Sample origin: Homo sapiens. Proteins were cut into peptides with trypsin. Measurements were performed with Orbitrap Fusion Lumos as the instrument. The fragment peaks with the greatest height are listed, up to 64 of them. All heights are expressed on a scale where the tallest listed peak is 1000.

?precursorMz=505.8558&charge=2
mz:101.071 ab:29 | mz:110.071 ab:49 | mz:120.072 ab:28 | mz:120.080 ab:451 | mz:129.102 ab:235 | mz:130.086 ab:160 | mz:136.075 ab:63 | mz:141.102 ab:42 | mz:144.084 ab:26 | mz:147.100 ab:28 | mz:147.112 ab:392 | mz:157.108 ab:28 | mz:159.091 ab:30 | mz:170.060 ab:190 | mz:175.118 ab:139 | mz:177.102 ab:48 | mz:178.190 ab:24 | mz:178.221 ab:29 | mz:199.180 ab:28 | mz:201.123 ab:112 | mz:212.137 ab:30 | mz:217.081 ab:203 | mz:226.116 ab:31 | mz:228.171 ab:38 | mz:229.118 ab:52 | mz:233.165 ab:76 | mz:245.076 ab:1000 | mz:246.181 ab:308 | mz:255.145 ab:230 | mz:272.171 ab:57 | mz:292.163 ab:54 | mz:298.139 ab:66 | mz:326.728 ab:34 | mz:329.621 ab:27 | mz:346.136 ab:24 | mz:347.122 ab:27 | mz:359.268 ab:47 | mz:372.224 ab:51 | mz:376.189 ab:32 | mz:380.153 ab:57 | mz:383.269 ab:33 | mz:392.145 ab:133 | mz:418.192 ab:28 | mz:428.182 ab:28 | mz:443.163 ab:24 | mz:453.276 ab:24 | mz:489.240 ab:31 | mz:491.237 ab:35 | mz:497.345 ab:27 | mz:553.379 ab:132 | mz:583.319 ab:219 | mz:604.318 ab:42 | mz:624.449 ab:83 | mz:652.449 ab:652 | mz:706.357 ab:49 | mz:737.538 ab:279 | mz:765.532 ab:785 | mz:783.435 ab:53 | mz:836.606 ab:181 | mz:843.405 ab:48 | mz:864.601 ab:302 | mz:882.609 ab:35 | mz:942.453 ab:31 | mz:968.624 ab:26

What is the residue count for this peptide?
The peptide is 9 residues long.

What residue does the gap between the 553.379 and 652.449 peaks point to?
A residue mass of 99.068, that of valine (V), matches the observed gap of 99.070.

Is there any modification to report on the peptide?
Nope.

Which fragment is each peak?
{"y1-H2O": 129.102, "y1-NH3": 130.086, "y1": 147.112, "y2-H2O": 228.171, "y2": 246.181, "b6^2+": 326.728, "y3": 359.268, "precursor-NH3^2+": 497.345, "b5": 553.379, "a6": 624.449, "b6": 652.449, "a7": 737.538, "b7": 765.532, "a8": 836.606, "b8": 864.601}

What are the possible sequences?
RLILGVIVK
Confidence: 99%

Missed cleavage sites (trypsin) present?
Yes, 1; the enzyme did not cut after R1.

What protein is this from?
Lecithin retinol acyltransferase (LRAT, O95237), residues 96 to 104.

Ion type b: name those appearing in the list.
b5, b6, b7 and b8.

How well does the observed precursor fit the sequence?
Computed m/z 505.8579, giving -4.1 ppm error.